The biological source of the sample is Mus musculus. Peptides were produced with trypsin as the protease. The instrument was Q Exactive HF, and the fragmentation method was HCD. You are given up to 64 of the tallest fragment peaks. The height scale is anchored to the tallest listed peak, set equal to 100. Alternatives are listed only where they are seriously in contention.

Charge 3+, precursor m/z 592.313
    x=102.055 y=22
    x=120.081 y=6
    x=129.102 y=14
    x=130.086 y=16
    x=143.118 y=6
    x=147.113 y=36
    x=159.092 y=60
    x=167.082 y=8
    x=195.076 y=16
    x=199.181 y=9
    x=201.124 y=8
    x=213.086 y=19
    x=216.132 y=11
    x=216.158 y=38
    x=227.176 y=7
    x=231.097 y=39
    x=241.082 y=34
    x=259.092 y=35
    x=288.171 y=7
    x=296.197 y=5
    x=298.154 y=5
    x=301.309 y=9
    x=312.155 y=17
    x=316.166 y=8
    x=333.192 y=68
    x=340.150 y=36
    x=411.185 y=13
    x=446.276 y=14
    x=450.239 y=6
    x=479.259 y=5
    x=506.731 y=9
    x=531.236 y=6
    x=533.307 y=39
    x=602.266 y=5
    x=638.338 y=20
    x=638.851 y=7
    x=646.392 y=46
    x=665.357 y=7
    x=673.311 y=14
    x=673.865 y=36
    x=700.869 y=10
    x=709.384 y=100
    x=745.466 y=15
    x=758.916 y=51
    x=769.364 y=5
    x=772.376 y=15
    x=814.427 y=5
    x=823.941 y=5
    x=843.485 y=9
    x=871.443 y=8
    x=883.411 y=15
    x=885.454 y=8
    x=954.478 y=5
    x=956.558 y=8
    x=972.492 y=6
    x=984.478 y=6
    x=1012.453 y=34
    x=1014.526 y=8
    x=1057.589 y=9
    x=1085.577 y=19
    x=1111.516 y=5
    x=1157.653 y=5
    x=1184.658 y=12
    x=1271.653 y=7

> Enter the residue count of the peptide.
It contains 15 residues.

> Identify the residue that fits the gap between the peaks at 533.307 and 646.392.
A gap of 113.085 fits leucine or isoleucine (L/I), residue mass 113.084.

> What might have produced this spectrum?
EEVAARMNEVISLWK
Est. probability: 99%

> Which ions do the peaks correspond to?
102.06: a1; 129.10: y1-H2O; 130.09: y1-NH3; 147.11: y1; 159.09: immonium W; 201.12: int(IS); 231.10: a2; 241.08: b2-H2O; 259.09: b2; 316.17: y2-NH3; 333.19: y2; 340.15: b3-H2O; 411.19: b4-H2O; 446.28: y3; 506.73: b9-H2O++; 531.24: int(RMNE); 533.31: y4; 646.39: y5; 665.36: y11-NH3++; 673.87: y11++; 700.87: y12-NH3++; 709.38: y12++; 745.47: y6; 758.92: y13++; 769.36: b7-H2O; 814.43: y14-H2O++; 883.41: b8-H2O; 1012.45: b9-H2O; 1111.52: b10-H2O

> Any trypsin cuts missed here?
The peptide has 1, after R6.